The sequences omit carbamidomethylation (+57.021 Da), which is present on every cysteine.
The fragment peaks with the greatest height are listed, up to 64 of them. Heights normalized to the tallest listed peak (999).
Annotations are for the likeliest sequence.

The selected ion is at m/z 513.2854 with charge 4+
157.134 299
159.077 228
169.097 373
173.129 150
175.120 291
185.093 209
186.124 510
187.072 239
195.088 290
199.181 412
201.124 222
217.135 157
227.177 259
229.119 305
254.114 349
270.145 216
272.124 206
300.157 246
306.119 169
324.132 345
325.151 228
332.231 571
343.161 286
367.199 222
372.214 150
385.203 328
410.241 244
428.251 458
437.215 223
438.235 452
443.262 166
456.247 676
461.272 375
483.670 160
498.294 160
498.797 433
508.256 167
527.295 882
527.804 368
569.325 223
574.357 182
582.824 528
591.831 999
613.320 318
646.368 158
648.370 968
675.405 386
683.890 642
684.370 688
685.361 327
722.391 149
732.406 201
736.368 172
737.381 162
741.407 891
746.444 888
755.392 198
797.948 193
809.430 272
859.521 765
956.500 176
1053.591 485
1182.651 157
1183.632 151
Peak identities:
| m/z | ion |
|---|---|
| 332.231 | y3 +GKK |
| 461.272 | y4 +E |
| 574.357 | y5 +L |
| 675.405 | y6 +T |
| 746.444 | y7 +A |
| 859.521 | y8 +L |
| 498.797 | y9^2 +H |
| 1053.591 | y10 +G |
| 1182.651 | y11 +E |
| 591.831 | y11^2 |
| 648.370 | y12^2 +L |
| 683.890 | y13^2 +A |
| 741.407 | y14^2 +D |
| 797.948 | y15^2 +L |
| 169.097 | b2 +AP |
| 343.161 | b4 +SS |
| 456.247 | b5 +L |
| 569.325 | b6 +L |
| 755.392 | b8 +DA |
| 443.262 | y4-H2O |
| 582.824 | y11-H2O^2 |
| 732.406 | y14-H2O^2 |
| 325.151 | b4-H2O |
| 438.235 | b5-H2O |
| 737.381 | b8-H2O |
| 428.251 | a5 |
| 159.077 | DA-CO internal |
| 173.129 | SL-CO internal |
| 185.093 | PS internal |
| 186.124 | GK internal |
| 187.072 | DA internal |
| 195.088 | GH internal |
| 199.181 | LL-CO internal |
| 201.124 | SL internal |
| 227.177 | LL internal |
| 229.119 | LD internal |
| 254.114 | PSS-H2O internal |
| 272.124 | PSS internal |
| 300.157 | LDA internal |
| 306.119 | EGH-H2O internal |
| 324.132 | EGH internal |
| 437.215 | LEGH internal |
| 498.294 | PSSLL internal |
| 613.320 | PSSLLD internal |
Candidate sequences: {"APSSLLDALEGHLATLEGKK": "98%"}
PTMs: none
Formula: C90H152N24O30
Monoisotopic mass: 2049.1106 Da
Cleavages seen: 15 of 19
Precursor neutral mass: 2049.112 Da
Stretches of unproven order: A1-P2, G18-K20

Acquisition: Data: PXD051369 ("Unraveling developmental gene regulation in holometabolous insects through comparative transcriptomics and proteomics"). organism=Bombyx mori. Recorded for this sample: material: whole animal; time: pupa, day 3 post-pupation; stage: pupa. Digestion of the proteins employed trypsin. Mass spectrometer: Orbitrap Exploris 480. Fragmentation method: HCD.